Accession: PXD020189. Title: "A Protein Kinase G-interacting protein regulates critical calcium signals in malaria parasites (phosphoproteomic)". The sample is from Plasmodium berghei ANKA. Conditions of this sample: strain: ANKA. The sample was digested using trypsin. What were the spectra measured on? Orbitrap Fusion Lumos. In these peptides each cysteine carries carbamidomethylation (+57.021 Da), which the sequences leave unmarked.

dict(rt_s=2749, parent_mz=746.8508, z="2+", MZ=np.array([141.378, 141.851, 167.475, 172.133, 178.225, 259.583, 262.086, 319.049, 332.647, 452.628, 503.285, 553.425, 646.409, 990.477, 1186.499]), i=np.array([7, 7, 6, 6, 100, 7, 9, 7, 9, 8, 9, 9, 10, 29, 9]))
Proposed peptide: TCQISIDGDNEIK (0.90)
Modifications: only the fixed ones | Backbone bonds with an ion: 3 of 12 | Species: Plasmodium berghei | Neutral mass: 1491.687 Da
Fragment ions: 262.086 is b2, 503.285 is y4, 990.477 is y9